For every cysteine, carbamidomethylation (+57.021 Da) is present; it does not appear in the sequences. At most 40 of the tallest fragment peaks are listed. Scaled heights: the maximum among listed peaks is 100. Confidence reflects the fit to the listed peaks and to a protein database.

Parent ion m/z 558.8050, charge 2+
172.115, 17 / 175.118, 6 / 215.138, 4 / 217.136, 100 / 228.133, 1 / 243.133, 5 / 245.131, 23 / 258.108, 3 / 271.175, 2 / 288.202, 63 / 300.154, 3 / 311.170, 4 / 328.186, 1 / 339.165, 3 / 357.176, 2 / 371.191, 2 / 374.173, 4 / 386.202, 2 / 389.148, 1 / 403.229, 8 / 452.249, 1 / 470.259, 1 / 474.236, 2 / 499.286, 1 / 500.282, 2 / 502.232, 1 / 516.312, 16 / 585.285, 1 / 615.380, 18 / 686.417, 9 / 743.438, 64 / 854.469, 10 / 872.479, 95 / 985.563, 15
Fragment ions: 175.118 is y1 | 288.202 is y2 | 403.229 is y3 | 516.312 is y4 | 615.380 is y5 | 686.417 is y6 | 743.438 is y7 | 872.479 is y8 | 985.563 is y9 | 245.131 is b2 | 374.173 is b3 | 502.232 is b5 | 271.175 is y2-NH3 | 386.202 is y3-NH3 | 499.286 is y4-NH3 | 854.469 is y8-H2O | 217.136 is a2 | 474.236 is a5 | 215.138 is LE-CO internal | 228.133 is GAV internal | 243.133 is LE internal | 258.108 is EGA internal | 300.154 is LEG internal | 328.186 is VLD internal | 357.176 is EGAV internal | 371.191 is LEGA internal
Proposed sequence: MLEGAVLDIR
Certainty: near certain
Formula: C48H85N13O15S
Calculated mass: 1115.6009 Da
Precursor error: -4.9 ppm
Bond coverage: 9 of 9
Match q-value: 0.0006
Species: Schistosoma japonicum
Measured neutral mass: 1115.595 Da
Specificity: one end was not made by the enzyme

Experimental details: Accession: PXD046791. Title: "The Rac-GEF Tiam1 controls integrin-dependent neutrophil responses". Source species: Mus musculus. The protease used was trypsin. Recorded with HCD fragmentation (instrument: Orbitrap Fusion Lumos).